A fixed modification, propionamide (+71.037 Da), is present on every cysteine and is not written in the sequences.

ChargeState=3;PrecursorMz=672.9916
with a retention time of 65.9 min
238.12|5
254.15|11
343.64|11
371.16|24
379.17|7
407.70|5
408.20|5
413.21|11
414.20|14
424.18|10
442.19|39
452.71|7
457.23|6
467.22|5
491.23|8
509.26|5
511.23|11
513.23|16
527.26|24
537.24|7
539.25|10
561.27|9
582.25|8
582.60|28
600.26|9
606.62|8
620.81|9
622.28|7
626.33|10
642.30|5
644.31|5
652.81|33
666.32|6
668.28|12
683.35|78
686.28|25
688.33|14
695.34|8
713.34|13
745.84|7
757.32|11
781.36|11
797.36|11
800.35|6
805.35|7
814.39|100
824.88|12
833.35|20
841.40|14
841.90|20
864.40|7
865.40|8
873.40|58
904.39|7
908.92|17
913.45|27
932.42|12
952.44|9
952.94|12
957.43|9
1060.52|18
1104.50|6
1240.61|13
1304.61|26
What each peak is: 254.15 [b3-H2O] | 371.16 [internal PSAD] | 407.70 [y7 2+] | 408.20 [internal GVNH] | 413.21 [y3] | 442.19 [internal PSADA] | 457.23 [y8 2+] | 491.23 [internal PM[+15.9949]FV] | 527.26 [y4] | 539.25 [internal PSADAP] | 582.60 [y16 3+] | 620.81 [y11-CH4SO 2+] | 626.33 [y5] | 642.30 [b7] | 652.81 [y11 2+] | 666.32 [y6-NH3] | 683.35 [y6] | 688.33 [y12 2+] | 695.34 [b8-H2O] | 713.34 [b8] | 745.84 [y13 2+] | 781.36 [y14 2+] | 797.36 [y7-NH3] | 814.39 [y7] | 824.88 [y15 2+] | 841.40 [y16-CH4SO 2+] | 841.90 [y16-CH4SO 2+ isotope] | 864.40 [y16-H2O 2+] | 873.40 [y16 2+] | 908.92 [y17 2+] | 913.45 [y8] | 952.44 [y18 2+] | 952.94 [y18 2+ isotope] | 957.43 [b10] | 1060.52 [y9] | 1104.50 [b11] | 1240.61 [y11-CH4SO] | 1304.61 [y11]
Candidates:
#1 ISAPSADAPM[+15.9949]FVMGVNHEK | more likely than not
#2 ISAPSADAP[+15.9949]MFVMGVNHEK | less likely
Protein match: Glyceraldehyde-3-phosphate dehydrogenase (GAPDH, P04406)
Taxon: Homo sapiens

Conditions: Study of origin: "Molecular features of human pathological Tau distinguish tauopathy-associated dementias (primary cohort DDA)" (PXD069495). Sample origin: Homo sapiens. Sample details: material: cerebral cortex; clinical group: chronic traumatic encephalopathy; extract: sarkosyl-insoluble fraction. Digestion was done with trypsin. Acquired on timsTOF Pro.